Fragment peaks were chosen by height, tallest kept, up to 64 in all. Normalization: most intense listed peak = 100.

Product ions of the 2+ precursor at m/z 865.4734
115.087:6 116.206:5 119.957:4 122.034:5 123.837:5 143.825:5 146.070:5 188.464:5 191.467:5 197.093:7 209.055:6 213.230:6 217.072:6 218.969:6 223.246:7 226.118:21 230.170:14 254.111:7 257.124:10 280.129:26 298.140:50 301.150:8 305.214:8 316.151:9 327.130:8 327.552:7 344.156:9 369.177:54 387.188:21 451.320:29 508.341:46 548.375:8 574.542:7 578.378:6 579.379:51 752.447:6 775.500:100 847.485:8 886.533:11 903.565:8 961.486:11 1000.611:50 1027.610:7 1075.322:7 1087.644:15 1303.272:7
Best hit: (ac)-ATTAQQSPQPVAGK(tmtpro) [99%]
Mods: acetylation on the N-terminus and a TMTpro tag on K14 | Chemical formula: C68[13C]7H125N19[15N]2O25 | Calculated monoisotopic mass: 1728.9331 Da | Mass error: -0.5 ppm | Protein's organism: Mus musculus | Measured neutral mass: 1728.932 Da
Labelled peaks: 197.093 (b2-H2O+) | 226.118 (PQ internal) | 257.124 (QQ internal) | 298.140 (b3-H2O+) | 301.150 (TAQ internal) | 305.214 (cleaved tag) | 316.151 (b3+) | 344.156 (QQS internal) | 369.177 (b4-H2O+) | 387.188 (b4+) | 451.320 (y1+) | 508.341 (y2+) | 579.379 (y3+) | 775.500 (y5+) | 886.533 (y6-NH3+) | 903.565 (y6+) | 1000.611 (y7+) | 1087.644 (y8+)

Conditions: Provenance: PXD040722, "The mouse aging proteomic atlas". The sample derives from Mus musculus. The sample: strain: C57BL/6J; genotype: wild type; mixed in run: ages 6, 15, 24 and 30 months. The peptides result from digestion with trypsin. Tandem mass spectra were obtained on Orbitrap Fusion Lumos.